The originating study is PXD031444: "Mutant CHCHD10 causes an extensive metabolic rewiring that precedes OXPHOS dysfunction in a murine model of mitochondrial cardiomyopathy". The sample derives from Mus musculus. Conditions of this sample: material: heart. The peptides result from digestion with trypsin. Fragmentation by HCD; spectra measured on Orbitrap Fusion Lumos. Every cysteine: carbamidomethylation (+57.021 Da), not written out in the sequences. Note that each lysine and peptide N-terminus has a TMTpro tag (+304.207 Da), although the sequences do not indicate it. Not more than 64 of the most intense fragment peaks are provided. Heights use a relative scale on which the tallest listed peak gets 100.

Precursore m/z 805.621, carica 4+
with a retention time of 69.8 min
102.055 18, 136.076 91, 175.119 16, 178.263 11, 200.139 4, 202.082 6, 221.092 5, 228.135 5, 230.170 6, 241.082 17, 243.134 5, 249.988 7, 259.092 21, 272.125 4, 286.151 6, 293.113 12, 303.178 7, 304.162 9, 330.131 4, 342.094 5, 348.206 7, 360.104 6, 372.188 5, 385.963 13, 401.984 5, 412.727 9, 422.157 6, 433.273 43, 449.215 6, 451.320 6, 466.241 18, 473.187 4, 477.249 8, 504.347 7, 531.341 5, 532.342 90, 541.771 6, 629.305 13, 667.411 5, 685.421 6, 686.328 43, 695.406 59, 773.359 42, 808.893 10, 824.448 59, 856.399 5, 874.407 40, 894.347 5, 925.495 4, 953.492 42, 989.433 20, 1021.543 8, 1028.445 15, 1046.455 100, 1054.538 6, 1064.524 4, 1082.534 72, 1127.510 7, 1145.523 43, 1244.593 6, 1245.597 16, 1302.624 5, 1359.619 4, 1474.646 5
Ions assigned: 102.055 -> imm(E); 136.076 -> imm(Y); 175.119 -> y1; 200.139 -> internal NL-CO; 202.082 -> internal SN; 221.092 -> internal YG; 228.135 -> internal NL; 241.082 -> internal EE-H2O; 243.134 -> internal LE; 259.092 -> internal EE; 272.125 -> internal VGD; 286.151 -> y2-NH3; 293.113 -> internal YE; 303.178 -> y2; 330.131 -> internal DDV; 342.094 -> internal EDD-H2O; 360.104 -> internal EDD; 372.188 -> internal GSNL; 422.157 -> internal YEE; 433.273 -> b1; 449.215 -> y3-NH3; 466.241 -> y3; 473.187 -> internal LEDD; 504.347 -> a2; 532.342 -> b2; 629.305 -> y4; 667.411 -> a3; 686.328 -> y5; 695.406 -> b3; 773.359 -> y6; 824.448 -> b4; 856.399 -> y7-H2O; 874.407 -> y7; 925.495 -> a5; 953.492 -> b5; 989.433 -> y8; 1028.445 -> y9-H2O; 1046.455 -> y9; 1054.538 -> a6; 1064.524 -> b6-H2O; 1082.534 -> b6; 1127.510 -> y10-H2O; 1145.523 -> y10; 1244.593 -> y11; 1245.597 -> b7; 1302.624 -> b8; 1359.619 -> y12; 1474.646 -> y13
Call: QVYEEEYGSNLEDDVVGDTSGYYQR (very strong)
Mods: only the fixed ones; Monoisotopic mass: 3218.4489 Da; Bonds covered: 21 of 24; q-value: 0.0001; Stretches of unproven order: S9-E12